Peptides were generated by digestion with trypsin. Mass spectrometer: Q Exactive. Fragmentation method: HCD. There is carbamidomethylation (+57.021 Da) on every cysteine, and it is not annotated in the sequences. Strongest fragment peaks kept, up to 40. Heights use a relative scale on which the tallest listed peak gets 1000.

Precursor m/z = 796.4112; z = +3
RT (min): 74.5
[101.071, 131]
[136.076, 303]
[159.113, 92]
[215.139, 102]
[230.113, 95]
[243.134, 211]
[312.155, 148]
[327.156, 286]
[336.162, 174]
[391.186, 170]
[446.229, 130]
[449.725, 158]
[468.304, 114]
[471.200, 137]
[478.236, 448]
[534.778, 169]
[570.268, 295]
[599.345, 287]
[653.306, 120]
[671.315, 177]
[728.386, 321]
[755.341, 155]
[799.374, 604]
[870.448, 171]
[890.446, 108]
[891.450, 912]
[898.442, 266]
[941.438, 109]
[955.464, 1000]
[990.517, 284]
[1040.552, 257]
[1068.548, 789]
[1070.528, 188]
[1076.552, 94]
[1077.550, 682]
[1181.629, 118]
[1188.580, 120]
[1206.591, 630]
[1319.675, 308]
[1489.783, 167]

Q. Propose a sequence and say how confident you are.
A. R[+10.0083]GSCVTQVGLLESVYEMFR[+10.0083]K[+8.0142] [99%]

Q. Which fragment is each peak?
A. Imm-Q (101.07), Imm-Y (136.08), int(LE-CO) (215.14), int(TQ) (230.11), int(LE) (243.13), b6-H2O++ (327.16), b6++ (336.16), b7-H2O++ (391.19), y6++ (446.23), b8++ (449.73), y3 (468.30), b4 (471.20), b9++ (478.24), b10++ (534.78), b5 (570.27), y4 (599.35), b6-H2O (653.31), b6 (671.32), y5 (728.39), b7 (799.37), a8 (870.45), y6 (891.45), b8 (898.44), b9 (955.46), y7 (990.52), a10 (1040.55), b10 (1068.55), y8 (1077.55), b11 (1181.63), y9-H2O (1188.58), y9 (1206.59), y10 (1319.68), y12 (1489.78)

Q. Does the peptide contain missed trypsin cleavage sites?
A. Zero.

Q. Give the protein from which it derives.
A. DNA-dependent protein kinase catalytic subunit (PRKDC, P78527), residues 1788 to 1807.